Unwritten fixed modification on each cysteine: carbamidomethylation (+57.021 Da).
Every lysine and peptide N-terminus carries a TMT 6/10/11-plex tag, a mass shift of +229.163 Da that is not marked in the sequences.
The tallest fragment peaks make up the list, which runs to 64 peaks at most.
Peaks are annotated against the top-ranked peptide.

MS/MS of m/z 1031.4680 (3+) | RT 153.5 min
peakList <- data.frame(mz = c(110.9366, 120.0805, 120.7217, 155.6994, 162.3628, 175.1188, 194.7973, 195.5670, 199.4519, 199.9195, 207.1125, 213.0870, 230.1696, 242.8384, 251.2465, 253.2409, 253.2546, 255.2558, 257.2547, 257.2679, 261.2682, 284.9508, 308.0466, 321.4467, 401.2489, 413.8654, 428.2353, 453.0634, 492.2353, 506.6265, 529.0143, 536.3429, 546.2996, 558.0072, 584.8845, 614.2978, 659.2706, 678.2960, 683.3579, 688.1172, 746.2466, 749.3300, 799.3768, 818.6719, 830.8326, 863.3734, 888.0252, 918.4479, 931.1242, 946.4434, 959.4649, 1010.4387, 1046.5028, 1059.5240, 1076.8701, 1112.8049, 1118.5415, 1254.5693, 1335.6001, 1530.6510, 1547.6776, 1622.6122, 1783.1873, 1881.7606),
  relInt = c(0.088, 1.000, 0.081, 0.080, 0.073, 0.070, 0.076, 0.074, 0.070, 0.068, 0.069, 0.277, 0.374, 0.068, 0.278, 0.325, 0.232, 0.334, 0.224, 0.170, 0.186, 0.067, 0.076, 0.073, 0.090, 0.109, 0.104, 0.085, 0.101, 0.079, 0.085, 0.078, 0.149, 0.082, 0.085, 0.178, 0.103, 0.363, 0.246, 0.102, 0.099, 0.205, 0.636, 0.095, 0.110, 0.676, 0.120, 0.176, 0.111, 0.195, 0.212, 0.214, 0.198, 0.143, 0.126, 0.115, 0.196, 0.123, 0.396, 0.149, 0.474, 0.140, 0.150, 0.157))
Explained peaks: 175.1188 -> y1+ | 546.2996 -> y5+ | 683.3579 -> y6+ | 959.4649 -> y8+ | 1046.5028 -> y9+ | 1335.6001 -> y12+ | 1547.6776 -> y14+ | 492.2353 -> b2+ | 678.2960 -> b4+ | 749.3300 -> b5+ | 863.3734 -> b6+ | 1010.4387 -> b7+ | 1530.6510 -> y14-NH3+ | 428.2353 -> b2-CH4SO+ | 614.2978 -> b4-CH4SO+ | 799.3768 -> b6-CH4SO+ | 946.4434 -> b7-CH4SO+ | 1059.5240 -> b8-CH4SO+ | 120.0805 -> imm. F | 230.1696 -> whole tag
Suggested sequence: M(+15.99)N(+0.98)GEANFISSFTPDMSASFEHSGNLR, probable, 90%
Chemical formula: C129[13C]4H199N34[15N]O46S2 | Matched intensity: 52% | Cleavages seen: 12 of 25 | From protein: Vitellinogen open beta-sheet domain-containing protein (MGAL_10B011716, A0A8B6HL13) | Location: 1803-1828 | Organism: Mytilus galloprovincialis

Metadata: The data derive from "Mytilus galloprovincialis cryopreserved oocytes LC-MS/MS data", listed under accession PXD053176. In terms of species, the sample is from Mytilus galloprovincialis. Recorded for this sample: material: oocytes; multiplexed conditions: seawater control, DMSO 1.5 M, ethylene glycol 1.5 M, each cryoprotectant with flash freezing or monitored slow freezing; fraction: 5. Enzyme: trypsin. Instrument for these spectra: LTQ Orbitrap Elite.